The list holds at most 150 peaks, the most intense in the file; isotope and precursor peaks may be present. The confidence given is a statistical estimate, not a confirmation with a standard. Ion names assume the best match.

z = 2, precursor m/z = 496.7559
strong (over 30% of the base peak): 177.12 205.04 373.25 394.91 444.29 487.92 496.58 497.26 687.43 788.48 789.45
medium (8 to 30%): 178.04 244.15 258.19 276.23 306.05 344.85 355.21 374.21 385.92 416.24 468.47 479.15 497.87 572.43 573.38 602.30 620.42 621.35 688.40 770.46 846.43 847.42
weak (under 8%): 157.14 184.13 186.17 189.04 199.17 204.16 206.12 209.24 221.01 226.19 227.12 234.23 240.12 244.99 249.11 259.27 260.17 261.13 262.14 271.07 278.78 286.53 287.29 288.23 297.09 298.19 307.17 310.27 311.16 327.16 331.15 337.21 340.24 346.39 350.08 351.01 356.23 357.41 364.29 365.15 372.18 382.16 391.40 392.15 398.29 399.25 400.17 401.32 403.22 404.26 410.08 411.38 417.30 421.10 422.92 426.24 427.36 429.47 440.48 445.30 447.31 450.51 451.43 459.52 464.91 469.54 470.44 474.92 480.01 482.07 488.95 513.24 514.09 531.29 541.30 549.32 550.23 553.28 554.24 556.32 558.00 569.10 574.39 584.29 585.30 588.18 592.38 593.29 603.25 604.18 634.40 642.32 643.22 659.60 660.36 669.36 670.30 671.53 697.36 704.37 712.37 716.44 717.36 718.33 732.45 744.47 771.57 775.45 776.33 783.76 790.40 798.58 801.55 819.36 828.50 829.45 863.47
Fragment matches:
* 177.12 = a2
* 205.04 = b2
* 258.19 = y2-H2O
* 276.23 = y2
* 306.05 = b3
* 355.21 = y3-H2O
* 373.25 = y3
* 374.21 = y3 isotope
* 385.92 = y7-H2O^2
* 394.91 = y7^2
* 403.22 = b4-H2O
* 404.26 = b4-H2O isotope
* 426.24 = y4-H2O
* 444.29 = y4
* 445.30 = y4 isotope
* 468.47 = y8^2
* 487.92 = precursor-H2O^2
* 531.29 = b5-H2O
* 549.32 = b5
* 572.43 = y5
* 573.38 = y5 isotope
* 602.30 = b6-H2O
* 620.42 = b6
* 621.35 = b6 isotope
* 669.36 = y6-H2O
* 687.43 = y6
* 688.40 = y6 isotope
* 770.46 = y7-H2O
* 771.57 = y7-H2O isotope
* 788.48 = y7
* 789.45 = y7 isotope
* 846.43 = b8
* 847.42 = b8 isotope
Proposed sequence: GFTDKAPEK, secure
Mods: none | Elemental formula: C44H69N11O15 | Error: -0.2 ppm | Cleavages seen: 8 of 8 | Neutral mass: 991.497 Da | Order taken from the database: none

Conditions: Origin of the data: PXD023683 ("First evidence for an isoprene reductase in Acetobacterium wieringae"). The sample: organism: enrichment culture (Acetobacterium wieringae and Comamonas sp.); material: cells; medium: H2/bicarbonate minimal medium; treatment: no isoprene; time: 10 days. Protease used: trypsin. The mass spectrometer used was Orbitrap Fusion Lumos, with HCD as the fragmentation method. The fragment scans are low resolution (about ±0.5 m/z).